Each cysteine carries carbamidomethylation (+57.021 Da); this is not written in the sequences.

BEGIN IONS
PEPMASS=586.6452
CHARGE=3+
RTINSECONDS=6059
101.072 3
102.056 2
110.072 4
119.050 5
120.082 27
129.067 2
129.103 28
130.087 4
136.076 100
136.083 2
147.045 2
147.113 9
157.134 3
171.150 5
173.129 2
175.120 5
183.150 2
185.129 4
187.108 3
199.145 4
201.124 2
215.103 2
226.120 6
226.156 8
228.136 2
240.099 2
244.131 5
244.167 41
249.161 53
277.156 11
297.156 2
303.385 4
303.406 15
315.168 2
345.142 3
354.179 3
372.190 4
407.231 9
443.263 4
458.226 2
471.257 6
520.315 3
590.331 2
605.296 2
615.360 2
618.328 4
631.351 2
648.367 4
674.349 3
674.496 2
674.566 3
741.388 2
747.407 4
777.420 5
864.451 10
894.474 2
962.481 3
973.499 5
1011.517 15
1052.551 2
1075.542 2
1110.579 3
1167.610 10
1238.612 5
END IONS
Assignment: YLADKGVFSEQLYPK - near certain
PTMs: none; Monoisotopic mass: 1756.9036 Da; Explained intensity: 77%; Protein: Glutathione S transferase T1 (GstT1, Q7K0B6); Neutral mass: 1756.914 Da
Fragment annotation: 147.113 y1 | 244.167 y2 | 407.231 y3 | 520.315 y4 | 777.420 y6 | 864.451 y7 | 1011.517 y8 | 1110.579 y9 | 1167.610 y10 | 741.388 y13++ | 277.156 b2 | 747.407 b7 | 894.474 b8 | 1238.612 b11 | 129.103 y1-H2O | 130.087 y1-NH3 | 226.156 y2-H2O | 631.351 y5-NH3 | 249.161 a2 | 157.134 internal-LA-CO | 185.129 internal-LA | 244.131 internal-DK | 315.168 internal-ADK | 345.142 internal-SEQ | 372.190 internal-ADKG | 458.226 internal-SEQL | 101.072 imm Q | 102.056 imm E | 120.082 imm F | 136.076 imm Y

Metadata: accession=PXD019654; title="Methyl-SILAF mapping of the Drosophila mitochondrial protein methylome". Sample from Drosophila melanogaster. The protein sample was treated with trypsin for digestion. MS/MS fragmentation: HCD.